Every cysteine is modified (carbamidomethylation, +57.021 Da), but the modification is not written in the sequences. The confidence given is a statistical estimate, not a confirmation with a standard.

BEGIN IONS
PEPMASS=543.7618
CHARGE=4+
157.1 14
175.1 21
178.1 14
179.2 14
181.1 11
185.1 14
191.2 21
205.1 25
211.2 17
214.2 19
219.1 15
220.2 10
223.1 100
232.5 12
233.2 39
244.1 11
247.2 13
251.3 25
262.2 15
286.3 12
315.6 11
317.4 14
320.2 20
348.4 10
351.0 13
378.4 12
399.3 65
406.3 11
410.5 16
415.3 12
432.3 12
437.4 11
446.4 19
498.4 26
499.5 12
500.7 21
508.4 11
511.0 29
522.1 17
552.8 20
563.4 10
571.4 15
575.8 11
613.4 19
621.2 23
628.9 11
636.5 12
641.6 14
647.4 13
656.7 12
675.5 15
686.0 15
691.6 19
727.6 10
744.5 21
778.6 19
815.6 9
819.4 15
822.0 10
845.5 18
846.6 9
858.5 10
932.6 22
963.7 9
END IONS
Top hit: TM(ox)NSLKQLYTMTMDVHSR
Match probability: 95%
Modifications: oxidation on M2
Precursor mass error: +0.4 ppm
From protein: RNA cytidine acetyltransferase (NAT10, A0A8V1A820)
Position in protein: 153-170
Observed mass: 2171.018 Da
Interpreted peaks: {"175.1": "y1", "262.2": "y2", "399.3": "y3", "498.4": "y4", "613.4": "y5", "744.5": "y6", "845.5": "y7", "621.2": "y10++", "563.4": "b5", "819.4": "b7", "410.5": "b7++", "932.6": "b8", "432.3": "b4-H2O", "499.5": "y4 13C", "846.6": "y7 13C"}

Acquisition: Organism: Gallus gallus. Digestion was done with trypsin. Recorded on LTQ Orbitrap Velos. Fragments were measured at unit resolution, so match them within 0.5 m/z.